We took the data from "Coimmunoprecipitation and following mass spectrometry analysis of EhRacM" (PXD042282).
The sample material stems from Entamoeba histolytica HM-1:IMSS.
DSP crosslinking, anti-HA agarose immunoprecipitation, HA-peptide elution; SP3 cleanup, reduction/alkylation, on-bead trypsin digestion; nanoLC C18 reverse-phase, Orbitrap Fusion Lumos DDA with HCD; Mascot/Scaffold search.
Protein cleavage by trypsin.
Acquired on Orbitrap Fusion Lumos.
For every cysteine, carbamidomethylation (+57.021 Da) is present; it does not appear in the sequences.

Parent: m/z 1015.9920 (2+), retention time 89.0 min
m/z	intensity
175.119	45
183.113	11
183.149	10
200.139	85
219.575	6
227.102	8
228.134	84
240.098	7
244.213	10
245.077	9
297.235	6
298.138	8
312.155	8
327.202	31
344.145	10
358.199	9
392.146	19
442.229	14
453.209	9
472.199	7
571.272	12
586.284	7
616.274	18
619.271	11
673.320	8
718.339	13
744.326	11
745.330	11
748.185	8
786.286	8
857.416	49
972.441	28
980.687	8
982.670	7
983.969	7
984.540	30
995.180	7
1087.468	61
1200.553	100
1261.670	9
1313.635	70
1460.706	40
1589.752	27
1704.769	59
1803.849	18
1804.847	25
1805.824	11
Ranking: {"NLVDEFILDDIQYYDR": "confident, 99%"}
Modifications: none | Formula: C92H135N21O31 | Theoretical neutral mass: 2029.9633 Da | Precursor mass error: +3.0 ppm | Protein match: Chitinase (EHI_050890, C4LTV9) | Neutral mass: 2029.969 Da
Matched peaks: 175.119 = y1, 453.209 = y3, 616.274 = y4, 744.326 = y5, 857.416 = y6, 972.441 = y7, 1087.468 = y8, 1200.553 = y9, 1313.635 = y10, 1460.706 = y11, 1589.752 = y12, 1704.769 = y13, 1803.849 = y14, 228.134 = b2, 327.202 = b3, 442.229 = b4, 571.272 = b5, 718.339 = b6, 200.139 = a2, 245.077 = internal DE, 344.145 = internal VDE, 392.146 = internal DEF, 1804.847 = y14 isotope